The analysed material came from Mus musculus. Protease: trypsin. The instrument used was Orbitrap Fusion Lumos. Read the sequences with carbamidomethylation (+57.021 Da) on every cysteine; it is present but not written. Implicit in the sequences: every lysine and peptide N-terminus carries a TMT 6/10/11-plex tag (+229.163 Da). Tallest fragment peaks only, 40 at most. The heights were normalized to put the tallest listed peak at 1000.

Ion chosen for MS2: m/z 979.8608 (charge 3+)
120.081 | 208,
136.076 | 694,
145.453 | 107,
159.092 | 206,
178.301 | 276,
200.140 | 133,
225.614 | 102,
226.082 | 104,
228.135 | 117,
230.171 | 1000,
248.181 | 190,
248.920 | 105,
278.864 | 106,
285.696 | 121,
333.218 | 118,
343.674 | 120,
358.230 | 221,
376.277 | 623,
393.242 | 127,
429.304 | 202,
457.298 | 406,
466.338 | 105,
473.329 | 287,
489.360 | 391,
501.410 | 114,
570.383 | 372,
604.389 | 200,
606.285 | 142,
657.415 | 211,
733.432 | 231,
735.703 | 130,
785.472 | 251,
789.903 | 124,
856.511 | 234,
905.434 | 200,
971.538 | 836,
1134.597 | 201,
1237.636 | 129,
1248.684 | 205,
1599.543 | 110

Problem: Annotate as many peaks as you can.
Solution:
mz,ion
230.17,whole tag
971.54,b8
136.08,immonium Y
376.28,y1
457.30,b3
489.36,y2
570.38,b4
785.47,b6
856.51,b7
733.43,y4
358.23,b2
657.42,b5
429.30,a3
1134.60,b9
604.39,y3
200.14,internal-LN-CO
228.14,internal-LN

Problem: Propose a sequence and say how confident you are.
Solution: AGVLSQADYLNLVQCETLEDLK
Confidence in the match: near certain

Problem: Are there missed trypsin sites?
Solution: Missed sites: 0.